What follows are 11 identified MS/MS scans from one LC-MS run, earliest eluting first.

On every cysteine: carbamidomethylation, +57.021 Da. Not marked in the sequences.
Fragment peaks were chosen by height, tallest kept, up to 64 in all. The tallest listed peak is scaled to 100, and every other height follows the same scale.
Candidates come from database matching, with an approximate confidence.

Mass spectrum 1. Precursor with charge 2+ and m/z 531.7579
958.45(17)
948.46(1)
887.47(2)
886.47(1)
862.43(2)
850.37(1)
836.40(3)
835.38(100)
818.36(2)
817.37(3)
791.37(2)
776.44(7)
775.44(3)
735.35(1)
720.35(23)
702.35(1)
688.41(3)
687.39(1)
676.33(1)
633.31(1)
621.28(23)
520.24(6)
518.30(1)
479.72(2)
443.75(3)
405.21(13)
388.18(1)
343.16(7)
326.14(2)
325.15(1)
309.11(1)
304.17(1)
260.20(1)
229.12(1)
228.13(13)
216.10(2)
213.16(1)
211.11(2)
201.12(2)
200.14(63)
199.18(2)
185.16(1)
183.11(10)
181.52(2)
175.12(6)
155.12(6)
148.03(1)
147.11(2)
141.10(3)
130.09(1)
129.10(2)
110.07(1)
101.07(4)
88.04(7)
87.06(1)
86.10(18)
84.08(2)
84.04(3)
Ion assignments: {"175.12": "y1", "405.21": "y3", "520.24": "y4", "621.28": "y5", "720.35": "y6", "835.38": "y7", "948.46": "y8", "228.13": "b2", "343.16": "b3", "388.18": "y3-17", "817.37": "y7-18", "818.36": "y7-17", "211.11": "b2-17", "325.15": "b3-18", "326.14": "b3-17", "87.06": "a1", "200.14": "a2", "183.11": "int. VT-18", "201.12": "int. VT", "229.12": "int. ID", "84.04": "imm(E-18)", "86.10": "imm(L/I)", "88.04": "imm(D)"}
Assignment: NIDVTDTER
Reliability: 99%
Formula: C42H71N13O19; From protein: Transmembrane protein (TGME49_226580, S8G616); Residues: 103-111

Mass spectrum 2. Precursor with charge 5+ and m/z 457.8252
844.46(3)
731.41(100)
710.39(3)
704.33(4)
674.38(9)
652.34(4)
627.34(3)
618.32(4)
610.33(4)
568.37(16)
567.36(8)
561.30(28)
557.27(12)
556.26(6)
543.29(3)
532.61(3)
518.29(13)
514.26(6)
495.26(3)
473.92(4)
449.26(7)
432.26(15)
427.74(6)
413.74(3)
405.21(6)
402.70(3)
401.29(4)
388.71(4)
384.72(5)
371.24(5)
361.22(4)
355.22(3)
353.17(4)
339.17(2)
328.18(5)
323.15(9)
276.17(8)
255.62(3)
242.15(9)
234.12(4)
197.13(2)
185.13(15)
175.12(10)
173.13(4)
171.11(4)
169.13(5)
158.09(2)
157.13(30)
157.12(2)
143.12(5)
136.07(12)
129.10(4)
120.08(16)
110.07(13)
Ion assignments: {"175.12": "y1", "276.17": "y2", "405.21": "y3", "518.29": "y4", "328.18": "y5(2+)", "384.72": "y6(2+)", "495.26": "y12(3+)", "255.62": "b4(2+)", "704.33": "b17(3+)", "158.09": "y1-17", "110.07": "imm(H)", "136.07": "imm(Y)"}
Assignment: HKEDYESLM(ox)RPDLHLETR
Reliability: 90%
Formula: C97H153N29O33S; From protein: Eukaryotic initiation factor-3 subunit 10, putative (TGME49_201680, S8GP08); Residues: 226-243
Likely interfering peptide: ALGLEAVSR, 2+, precursor 458.27. Ions: b2 185.13, b3 242.15, y3 361.22, y4 432.26, y5 561.30, y6 674.38, y7 731.41

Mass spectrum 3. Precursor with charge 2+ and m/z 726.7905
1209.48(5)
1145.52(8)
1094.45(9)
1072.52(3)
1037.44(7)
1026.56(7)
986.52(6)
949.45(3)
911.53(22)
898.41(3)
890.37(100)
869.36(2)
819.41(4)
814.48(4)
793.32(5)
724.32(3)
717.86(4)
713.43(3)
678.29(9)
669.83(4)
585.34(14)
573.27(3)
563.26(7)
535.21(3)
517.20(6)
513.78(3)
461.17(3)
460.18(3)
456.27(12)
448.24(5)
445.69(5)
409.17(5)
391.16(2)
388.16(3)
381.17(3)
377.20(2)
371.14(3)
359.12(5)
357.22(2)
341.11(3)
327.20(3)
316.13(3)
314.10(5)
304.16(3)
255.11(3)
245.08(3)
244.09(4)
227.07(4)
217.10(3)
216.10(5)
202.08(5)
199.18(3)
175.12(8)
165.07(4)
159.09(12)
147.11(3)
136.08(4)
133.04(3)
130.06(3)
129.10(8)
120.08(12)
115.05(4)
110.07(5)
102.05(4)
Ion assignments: {"175.12": "y1", "448.24": "y3", "563.26": "y4", "678.29": "y5", "793.32": "y6", "890.37": "y7", "445.69": "y7(2+)", "1037.44": "y8", "1094.45": "y9", "1209.48": "y10", "115.05": "b2", "244.09": "b3", "359.12": "b4", "341.11": "b4-18", "216.10": "a3", "227.07": "int. ED-18", "245.08": "int. ED", "102.05": "imm(E)", "120.08": "imm(F)", "133.04": "imm(C(cam))"}
Assignment: GGEDGFPDDDCLR
Reliability: 99%
Formula: C58H85N17O25S; From protein: Chromodomain helicase DNA binding protein CHD1/SWI2/SNF2 (TGME49_258240, S8F110); Residues: 2062-2074

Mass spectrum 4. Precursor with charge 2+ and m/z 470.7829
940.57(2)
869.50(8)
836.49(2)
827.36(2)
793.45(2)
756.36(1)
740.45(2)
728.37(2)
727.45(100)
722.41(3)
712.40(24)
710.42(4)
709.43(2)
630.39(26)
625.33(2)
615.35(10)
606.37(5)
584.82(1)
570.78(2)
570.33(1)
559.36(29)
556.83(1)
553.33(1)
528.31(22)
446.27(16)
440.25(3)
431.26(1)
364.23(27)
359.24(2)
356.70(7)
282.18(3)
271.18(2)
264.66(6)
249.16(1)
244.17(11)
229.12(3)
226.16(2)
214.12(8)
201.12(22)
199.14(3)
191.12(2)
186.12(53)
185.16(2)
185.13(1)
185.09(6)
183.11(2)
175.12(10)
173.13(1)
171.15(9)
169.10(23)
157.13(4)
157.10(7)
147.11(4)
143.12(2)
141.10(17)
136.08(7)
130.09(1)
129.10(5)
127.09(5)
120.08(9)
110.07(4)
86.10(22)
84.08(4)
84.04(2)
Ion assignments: {"175.12": "y1", "359.24": "y3", "446.27": "y4", "559.36": "y5", "630.39": "y6", "727.45": "y7", "364.23": "y7(2+)", "214.12": "b2", "271.18": "y2-17", "709.43": "y7-18", "710.42": "y7-17", "186.12": "a2", "141.10": "int. PA-28", "157.13": "int. AL-28", "169.10": "int. PA", "173.13": "int. LS-28", "183.11": "int. LS-18", "185.13": "int. AL", "201.12": "int. LS", "282.18": "int. PAL", "440.25": "int. PALSA", "86.10": "imm(L/I)"}
Assignment: NVPALSALR
Reliability: 99%
Formula: C41H73N13O12; From protein: Uncharacterized protein (TGME49_306190, A0A125YVN5); Residues: 206-214

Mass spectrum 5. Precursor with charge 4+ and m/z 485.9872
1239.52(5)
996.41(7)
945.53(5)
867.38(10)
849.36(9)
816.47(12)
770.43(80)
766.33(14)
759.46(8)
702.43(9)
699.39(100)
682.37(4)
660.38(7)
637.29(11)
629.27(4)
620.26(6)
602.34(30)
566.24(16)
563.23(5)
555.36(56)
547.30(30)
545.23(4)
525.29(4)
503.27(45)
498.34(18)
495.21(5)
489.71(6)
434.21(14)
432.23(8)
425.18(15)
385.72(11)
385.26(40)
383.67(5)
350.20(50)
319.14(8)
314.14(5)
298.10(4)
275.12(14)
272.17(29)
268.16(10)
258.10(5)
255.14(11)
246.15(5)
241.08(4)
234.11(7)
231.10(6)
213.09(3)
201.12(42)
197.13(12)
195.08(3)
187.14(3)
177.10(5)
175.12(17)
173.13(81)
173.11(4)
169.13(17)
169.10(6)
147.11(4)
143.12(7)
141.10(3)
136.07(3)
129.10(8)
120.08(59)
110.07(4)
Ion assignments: {"175.12": "y1", "272.17": "y2", "385.26": "y3", "498.34": "y4", "555.36": "y5", "702.43": "y6", "759.46": "y7", "816.47": "y8", "945.53": "y9", "275.12": "b2", "495.21": "b4", "566.24": "b5", "637.29": "b6", "319.14": "b6(2+)", "766.33": "b7", "383.67": "b7(2+)", "867.38": "b8", "996.41": "b9", "563.23": "b10(2+)", "1239.52": "b12", "620.26": "b12(2+)", "255.14": "y2-17", "314.14": "b3-18", "849.36": "b8-18", "425.18": "b8-18(2+)", "489.71": "b9-18(2+)", "110.07": "imm(H)", "120.08": "imm(F)", "136.07": "imm(Y)"}
Assignment: HHGYAAETEEGGFGILPR
Reliability: 99%
Formula: C86H125N25O27; From protein: K Homology domain-containing protein (TGME49_209210, S8FEY2); Residues: 1241-1258

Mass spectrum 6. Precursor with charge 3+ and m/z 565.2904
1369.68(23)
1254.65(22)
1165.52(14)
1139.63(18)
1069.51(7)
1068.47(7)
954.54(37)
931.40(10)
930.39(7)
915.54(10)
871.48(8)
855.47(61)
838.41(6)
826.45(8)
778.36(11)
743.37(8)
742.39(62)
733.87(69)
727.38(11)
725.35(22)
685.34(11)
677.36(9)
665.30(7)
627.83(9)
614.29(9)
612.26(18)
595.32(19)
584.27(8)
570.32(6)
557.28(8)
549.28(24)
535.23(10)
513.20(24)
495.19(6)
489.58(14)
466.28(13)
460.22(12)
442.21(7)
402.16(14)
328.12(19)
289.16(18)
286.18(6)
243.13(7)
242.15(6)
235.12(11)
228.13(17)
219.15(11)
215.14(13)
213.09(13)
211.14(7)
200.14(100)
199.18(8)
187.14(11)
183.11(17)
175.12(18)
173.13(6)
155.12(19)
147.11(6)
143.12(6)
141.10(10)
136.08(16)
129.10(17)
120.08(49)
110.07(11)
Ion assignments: {"147.11": "y1", "466.28": "y3", "595.32": "y4", "742.39": "y5", "855.47": "y6", "954.54": "y7", "1139.63": "y9", "570.32": "y9(2+)", "1254.65": "y10", "627.83": "y10(2+)", "1369.68": "y11", "685.34": "y11(2+)", "733.87": "y12(2+)", "489.58": "y12(3+)", "228.13": "b2", "612.26": "b6", "129.10": "y1-18", "289.16": "y4-18(2+)", "725.35": "y5-17", "200.14": "a2", "584.27": "a6", "211.14": "int. LP", "213.09": "int. PD", "328.12": "int. PDD", "513.20": "int. PDDGQ", "120.08": "imm(F)", "136.08": "imm(Y)"}
Assignment: NLPDDGQVIFEYRK
Reliability: 99%
Formula: C76H116N20O24; From protein: Rhoptry neck protein RON8 (RON8, S8F1T4); Residues: 1519-1532

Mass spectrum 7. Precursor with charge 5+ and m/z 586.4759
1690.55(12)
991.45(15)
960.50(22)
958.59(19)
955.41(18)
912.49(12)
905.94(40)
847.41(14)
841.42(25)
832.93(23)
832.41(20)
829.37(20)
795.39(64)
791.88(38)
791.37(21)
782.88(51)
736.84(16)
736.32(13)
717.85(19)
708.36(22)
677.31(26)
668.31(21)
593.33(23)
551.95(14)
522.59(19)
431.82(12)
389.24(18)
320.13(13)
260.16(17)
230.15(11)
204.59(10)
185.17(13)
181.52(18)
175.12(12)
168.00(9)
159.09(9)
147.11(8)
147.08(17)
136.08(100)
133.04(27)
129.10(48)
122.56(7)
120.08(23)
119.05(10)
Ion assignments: {"147.11": "y1", "389.24": "y3", "593.33": "y5", "708.36": "y6", "795.39": "y7", "955.41": "y8", "230.15": "b2", "847.41": "b7", "791.88": "b14(2+)", "841.42": "b15(2+)", "905.94": "b16(2+)", "129.10": "y1-18", "782.88": "b14-18(2+)", "832.41": "b15-18(2+)", "320.13": "int. DGF", "120.08": "imm(F)", "133.04": "imm(C(cam))", "136.08": "imm(Y)"}
Assignment: TKPNCFVVHHFAGSVEYCSDGFLEK
Reliability: 90%
Formula: C131H190N34O39S2; From protein: Myosin F (TGME49_278870, A0A125YRU2); Residues: 625-649

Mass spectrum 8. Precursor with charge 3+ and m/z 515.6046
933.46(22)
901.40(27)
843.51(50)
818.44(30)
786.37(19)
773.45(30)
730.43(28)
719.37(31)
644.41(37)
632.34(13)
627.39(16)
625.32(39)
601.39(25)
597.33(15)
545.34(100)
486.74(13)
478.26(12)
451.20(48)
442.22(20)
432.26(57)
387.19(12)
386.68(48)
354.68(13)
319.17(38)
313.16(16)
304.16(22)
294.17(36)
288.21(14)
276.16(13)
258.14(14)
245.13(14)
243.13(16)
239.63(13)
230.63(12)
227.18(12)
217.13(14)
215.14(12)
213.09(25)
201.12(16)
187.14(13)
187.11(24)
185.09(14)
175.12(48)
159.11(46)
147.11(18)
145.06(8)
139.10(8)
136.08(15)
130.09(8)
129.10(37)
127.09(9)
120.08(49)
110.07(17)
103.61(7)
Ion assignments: {"175.12": "y1", "319.17": "y3", "432.26": "y4", "545.34": "y5", "644.41": "y6", "773.45": "y7", "294.17": "b2", "478.26": "b4", "239.63": "b4(2+)", "625.32": "b5", "313.16": "b5(2+)", "386.68": "b6(2+)", "901.40": "b7", "451.20": "b7(2+)", "245.13": "y2-17", "627.39": "y6-17", "276.16": "b2-18", "187.11": "b3-18(2+)", "230.63": "b4-18(2+)", "304.16": "b5-18(2+)", "145.06": "int. GS", "185.09": "int. PS", "227.18": "int. LL", "258.14": "int. LGS", "110.07": "imm(H)", "120.08": "imm(F)"}
Assignment: RHPSFM(ox)EVLLGSR
Reliability: 99%
Formula: C67H109N21O19S; From protein: Cysteine repeat modular protein B (TGRH88_015880, A0A7J6KC99); Residues: 3047-3059

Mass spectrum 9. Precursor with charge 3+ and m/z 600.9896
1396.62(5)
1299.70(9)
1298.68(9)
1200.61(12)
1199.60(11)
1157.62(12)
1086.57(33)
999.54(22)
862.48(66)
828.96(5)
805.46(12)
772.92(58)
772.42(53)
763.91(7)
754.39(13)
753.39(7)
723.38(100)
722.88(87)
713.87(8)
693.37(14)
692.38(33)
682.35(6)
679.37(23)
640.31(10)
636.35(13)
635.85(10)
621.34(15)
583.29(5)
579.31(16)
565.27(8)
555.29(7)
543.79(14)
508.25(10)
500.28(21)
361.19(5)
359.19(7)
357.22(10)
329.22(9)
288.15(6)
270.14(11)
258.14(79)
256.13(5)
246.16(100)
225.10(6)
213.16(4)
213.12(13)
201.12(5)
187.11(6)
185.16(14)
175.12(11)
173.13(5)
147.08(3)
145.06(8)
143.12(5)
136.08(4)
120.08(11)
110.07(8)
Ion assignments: {"175.12": "y1", "246.16": "y2", "361.19": "y3", "508.25": "y4", "621.34": "y5", "692.38": "y6", "805.46": "y7", "862.48": "y8", "999.54": "y9", "500.28": "y9(2+)", "1086.57": "y10", "543.79": "y10(2+)", "1157.62": "y11", "579.31": "y11(2+)", "635.85": "y12(2+)", "679.37": "y13(2+)", "722.88": "y14(2+)", "772.42": "y15(2+)", "828.96": "y16(2+)", "145.06": "b2", "258.14": "b3", "357.22": "b4", "555.29": "b12(2+)", "713.87": "y14-18(2+)", "763.91": "y15-17(2+)", "329.22": "a4", "173.13": "int. SL-28", "185.16": "int. LV-28", "187.11": "int. VS", "201.12": "int. SL", "213.16": "int. LV", "225.10": "int. SH", "270.14": "int. SSL-18", "288.15": "int. SSL", "359.19": "int. SSLA", "110.07": "imm(H)", "120.08": "imm(F)", "636.35": "y12(2+) isotope", "723.38": "y14(2+) isotope", "772.92": "y15(2+) isotope"}
Assignment: SGLVSSLASHGIALFDAR
Reliability: 99%
Formula: C79H129N23O25; From protein: Pyruvate dehydrogenase complex subunit PDH-E3I (PDHE3I, S8GG49); Residues: 237-254

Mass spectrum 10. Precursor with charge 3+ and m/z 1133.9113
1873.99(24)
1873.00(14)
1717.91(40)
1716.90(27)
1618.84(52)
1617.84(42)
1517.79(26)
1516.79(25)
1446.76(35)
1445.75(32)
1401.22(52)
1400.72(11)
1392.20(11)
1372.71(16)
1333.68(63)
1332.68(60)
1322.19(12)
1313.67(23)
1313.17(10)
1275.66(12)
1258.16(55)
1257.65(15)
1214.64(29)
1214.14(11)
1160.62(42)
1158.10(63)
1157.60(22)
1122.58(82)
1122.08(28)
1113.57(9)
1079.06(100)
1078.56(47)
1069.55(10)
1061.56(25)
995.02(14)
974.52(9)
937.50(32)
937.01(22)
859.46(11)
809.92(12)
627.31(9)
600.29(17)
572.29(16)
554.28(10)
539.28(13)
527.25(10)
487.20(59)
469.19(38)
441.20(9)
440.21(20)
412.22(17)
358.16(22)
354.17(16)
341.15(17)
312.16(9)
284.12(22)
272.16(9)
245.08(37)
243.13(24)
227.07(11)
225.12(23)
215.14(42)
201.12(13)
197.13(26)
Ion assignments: {"974.52": "y8", "1061.56": "y9", "1160.62": "y10", "1275.66": "y11", "1332.68": "y12", "1445.75": "y13", "1516.79": "y14", "1617.84": "y15", "1716.90": "y16", "1873.00": "y18", "937.01": "y18(2+)", "1078.56": "y21(2+)", "1122.08": "y22(2+)", "1157.60": "y23(2+)", "1214.14": "y24(2+)", "1257.65": "y25(2+)", "1400.72": "y28(2+)", "243.13": "b2", "487.20": "b4", "600.29": "b5", "1069.55": "y21-18(2+)", "1113.57": "y22-17(2+)", "1313.17": "y26-17(2+)", "1392.20": "y28-17(2+)", "225.12": "b2-18", "354.17": "b3-18", "469.19": "b4-18", "215.14": "a2", "572.29": "a5", "201.12": "int. SL", "227.07": "int. ED-18", "245.08": "int. ED", "272.16": "int. IGT", "284.12": "int. PAD", "341.15": "int. PADG", "358.16": "int. IED", "440.21": "int. PADGV", "539.28": "int. PADGVV", "937.50": "y18(2+) isotope", "1079.06": "y21(2+) isotope", "1214.64": "y24(2+) isotope", "1313.67": "y26-17(2+) isotope", "1333.68": "y12 isotope", "1446.76": "y13 isotope", "1517.79": "y14 isotope", "1618.84": "y15 isotope", "1717.91": "y16 isotope", "1873.99": "y18 isotope"}
Assignment: EIEDIGTQSLASPADGVVTALGDVSSERVEQVK
Reliability: 99%
Formula: C143H239N39O56; From protein: Phosphatidylserine decarboxylase proenzyme, mitochondrial (TGME49_225550, S8F0R8); Residues: 196-228

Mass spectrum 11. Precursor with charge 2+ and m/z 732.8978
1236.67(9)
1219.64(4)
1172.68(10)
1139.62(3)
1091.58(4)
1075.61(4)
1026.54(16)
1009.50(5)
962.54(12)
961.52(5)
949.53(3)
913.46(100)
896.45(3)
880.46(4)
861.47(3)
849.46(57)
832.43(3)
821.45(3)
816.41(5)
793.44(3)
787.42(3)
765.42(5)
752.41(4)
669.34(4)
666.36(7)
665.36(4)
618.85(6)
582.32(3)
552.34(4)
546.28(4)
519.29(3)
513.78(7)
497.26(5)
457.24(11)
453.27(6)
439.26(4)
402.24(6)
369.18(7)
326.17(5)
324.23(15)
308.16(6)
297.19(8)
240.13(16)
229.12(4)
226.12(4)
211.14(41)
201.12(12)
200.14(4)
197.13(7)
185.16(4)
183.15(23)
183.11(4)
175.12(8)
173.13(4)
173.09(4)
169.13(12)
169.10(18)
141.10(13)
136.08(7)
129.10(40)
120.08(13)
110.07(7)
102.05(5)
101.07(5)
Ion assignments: {"175.12": "y1", "582.32": "y4", "669.34": "y5", "816.41": "y6", "913.46": "y7", "457.24": "y7(2+)", "1026.54": "y8", "513.78": "y8(2+)", "1139.62": "y9", "1236.67": "y10", "618.85": "y10(2+)", "229.12": "b2", "326.17": "b3", "439.26": "b4", "552.34": "b5", "752.41": "y6-64", "849.46": "y7-64", "896.45": "y7-17", "1009.50": "y8-17", "1172.68": "y10-64", "1219.64": "y10-17", "308.16": "b3-18", "102.05": "a1", "201.12": "a2", "324.23": "int. PLL", "120.08": "imm(F)"}
Assignment: EVPLLPFSFM(ox)IR
Reliability: 99%
Formula: C70H109N15O17S; From protein: Pescadillo homolog (TGME49_239790, A0A125YHE3); Residues: 474-485

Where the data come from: The biological source of the sample is Toxoplasma gondii ME49. Protease used: trypsin. The peptides were measured on Orbitrap Eclipse.